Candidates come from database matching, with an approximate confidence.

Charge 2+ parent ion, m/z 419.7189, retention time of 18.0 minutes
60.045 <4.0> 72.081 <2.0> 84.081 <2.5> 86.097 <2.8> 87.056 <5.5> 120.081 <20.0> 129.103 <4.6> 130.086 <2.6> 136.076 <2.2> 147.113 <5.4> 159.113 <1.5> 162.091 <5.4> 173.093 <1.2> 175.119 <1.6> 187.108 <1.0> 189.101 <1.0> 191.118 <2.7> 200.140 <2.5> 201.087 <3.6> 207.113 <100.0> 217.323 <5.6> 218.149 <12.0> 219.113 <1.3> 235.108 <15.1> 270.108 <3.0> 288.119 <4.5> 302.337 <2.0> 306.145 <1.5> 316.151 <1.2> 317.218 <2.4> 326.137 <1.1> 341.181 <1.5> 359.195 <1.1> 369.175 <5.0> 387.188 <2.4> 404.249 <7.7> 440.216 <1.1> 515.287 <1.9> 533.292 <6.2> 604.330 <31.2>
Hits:
1) SFAESVAK | 99%
Molecular formula: C37H59N9O13 | Calculated monoisotopic mass: 837.4232 Da | Error: +0.0 ppm | Matched intensity: 87% | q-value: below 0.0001 | Stretches of unproven order: S1-F2
Identified fragments: 60.045 = a1; 72.081 = imm V; 84.081 = imm K-NH3; 120.081 = imm F; 129.103 = y1-H2O; 130.086 = y1-NH3; 147.113 = y1; 159.113 = SV-CO internal; 173.093 = AE-CO internal; 187.108 = SV internal; 191.118 = FA-CO internal; 200.140 = y2-H2O; 201.087 = AE internal; 207.113 = a2; 218.149 = y2; 219.113 = FA internal; 235.108 = b2; 270.108 = AES-H2O internal; 288.119 = AES internal; 306.145 = b3; 316.151 = ESV internal; 317.218 = y3; 387.188 = AESV internal; 404.249 = y4; 515.287 = y5-H2O; 533.292 = y5; 604.330 = y6

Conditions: The biological source of the sample is Giardia duodenalis assemblage B. Digestion of the proteins employed trypsin. Instrument: Q Exactive HF (fragmentation by HCD).